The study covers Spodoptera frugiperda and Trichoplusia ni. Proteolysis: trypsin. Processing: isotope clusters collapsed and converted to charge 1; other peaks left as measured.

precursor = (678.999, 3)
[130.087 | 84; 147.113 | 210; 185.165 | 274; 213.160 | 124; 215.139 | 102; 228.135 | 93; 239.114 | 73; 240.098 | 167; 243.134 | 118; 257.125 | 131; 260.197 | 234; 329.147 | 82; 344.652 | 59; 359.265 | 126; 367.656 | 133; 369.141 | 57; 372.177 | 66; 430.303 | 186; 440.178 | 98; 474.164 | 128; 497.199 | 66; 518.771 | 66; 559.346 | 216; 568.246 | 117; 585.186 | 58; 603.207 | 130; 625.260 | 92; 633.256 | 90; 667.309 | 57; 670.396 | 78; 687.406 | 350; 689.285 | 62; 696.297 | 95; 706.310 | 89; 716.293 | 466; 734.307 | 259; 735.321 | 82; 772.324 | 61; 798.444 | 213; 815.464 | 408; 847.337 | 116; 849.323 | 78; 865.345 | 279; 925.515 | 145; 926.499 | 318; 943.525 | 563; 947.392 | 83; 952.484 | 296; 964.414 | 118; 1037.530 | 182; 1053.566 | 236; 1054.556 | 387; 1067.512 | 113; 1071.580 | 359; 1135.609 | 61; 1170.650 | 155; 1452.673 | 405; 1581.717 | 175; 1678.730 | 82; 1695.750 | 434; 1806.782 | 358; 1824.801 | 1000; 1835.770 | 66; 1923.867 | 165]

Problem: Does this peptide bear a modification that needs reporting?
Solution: Yes. Mods: oxidation on M4.

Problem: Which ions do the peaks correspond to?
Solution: 147.113 y1 +K; 260.197 y2 +I; 359.265 y3 +V; 430.303 y4 +A; 559.346 y5 +E; 687.406 y6 +Q; 815.464 y7 +Q; 943.525 y8 +Q; 1071.580 y9 +Q; 1170.650 y10 +V; 243.134 b2 +IE; 372.177 b3 +E; 633.256 b5 +M[Oxidation]N; 734.307 b6 +T; 865.345 b7 +M; 964.414 b8 +V; 130.087 y1-NH3; 798.444 y7-NH3; 925.515 y8-H2O; 926.499 y8-NH3; 1053.566 y9-H2O; 1054.556 y9-NH3; 716.293 b6-H2O; 847.337 b7-H2O; 947.392 b8-NH3; 215.139 a2; 706.310 a6; 185.165 int(VI-CO); 213.160 int(VI); 228.135 int(VQ); 257.125 int(QQ); 329.147 int(QEA)

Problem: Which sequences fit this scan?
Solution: IEEM[Oxidation]NTMVQQQQEAVIK, almost certain, 99%

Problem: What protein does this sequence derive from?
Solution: V-type proton ATPase subunit G (LOC113493730, A0A7E5VH41, Trichoplusia ni), residues 81 to 97.

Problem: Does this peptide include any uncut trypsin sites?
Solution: Zero missed sites.

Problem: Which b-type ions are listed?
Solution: b2, b3, b5, b6, b7 and b8.